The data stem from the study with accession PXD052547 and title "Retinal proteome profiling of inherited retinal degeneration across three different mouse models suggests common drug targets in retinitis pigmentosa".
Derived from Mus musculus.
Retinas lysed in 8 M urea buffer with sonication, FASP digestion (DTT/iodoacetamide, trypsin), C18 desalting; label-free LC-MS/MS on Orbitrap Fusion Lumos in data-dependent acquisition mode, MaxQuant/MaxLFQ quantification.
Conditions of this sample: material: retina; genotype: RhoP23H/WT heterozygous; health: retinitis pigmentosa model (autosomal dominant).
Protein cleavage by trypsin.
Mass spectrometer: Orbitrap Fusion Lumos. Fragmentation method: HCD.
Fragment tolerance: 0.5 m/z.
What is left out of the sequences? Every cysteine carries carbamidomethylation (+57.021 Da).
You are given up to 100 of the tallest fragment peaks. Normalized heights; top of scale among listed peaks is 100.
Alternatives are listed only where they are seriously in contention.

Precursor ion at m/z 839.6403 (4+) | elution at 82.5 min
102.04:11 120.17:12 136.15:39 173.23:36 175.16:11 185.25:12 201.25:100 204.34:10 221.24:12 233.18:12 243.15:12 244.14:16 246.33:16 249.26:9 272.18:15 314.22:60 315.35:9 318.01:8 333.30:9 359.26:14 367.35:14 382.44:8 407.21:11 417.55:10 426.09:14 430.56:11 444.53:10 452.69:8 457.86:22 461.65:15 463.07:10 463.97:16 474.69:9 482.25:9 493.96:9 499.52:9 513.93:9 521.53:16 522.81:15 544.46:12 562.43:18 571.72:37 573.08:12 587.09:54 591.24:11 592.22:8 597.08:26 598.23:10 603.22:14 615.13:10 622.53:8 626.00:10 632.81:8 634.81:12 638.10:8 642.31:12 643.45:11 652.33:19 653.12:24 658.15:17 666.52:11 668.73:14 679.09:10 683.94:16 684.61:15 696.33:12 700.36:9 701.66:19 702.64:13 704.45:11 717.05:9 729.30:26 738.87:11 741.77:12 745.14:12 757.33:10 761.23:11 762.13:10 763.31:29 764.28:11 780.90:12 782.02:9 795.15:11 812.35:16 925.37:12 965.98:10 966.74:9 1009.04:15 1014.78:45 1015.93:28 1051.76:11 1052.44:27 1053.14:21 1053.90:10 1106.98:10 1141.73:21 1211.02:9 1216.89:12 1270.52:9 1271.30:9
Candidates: {"AELFTQSCADLDKWLHGLESQ[Deamidated]IQSDDYGK": "80%", "AELFTQ[Deamidated]SCADLDKWLHGLESQIQSDDYGK": "10%", "AELFTQSCADLDKWLHGLESQIQSDDYGK isolated at M+1": "5%"}
Protein's organism: Mus musculus; Measured neutral mass: 3354.532 Da
Ions assigned (top candidate): 120.17 F immonium, 136.15 Y immonium, 173.23 a2, 201.25 b2, 204.34 y2, 314.22 b3, 367.35 y3, 482.25 y4, 562.43 b5 or b10++, 571.72 y10++, 812.35 y7, 925.37 y8, 1014.78 y26+++, 1141.73 y10, 1270.52 y11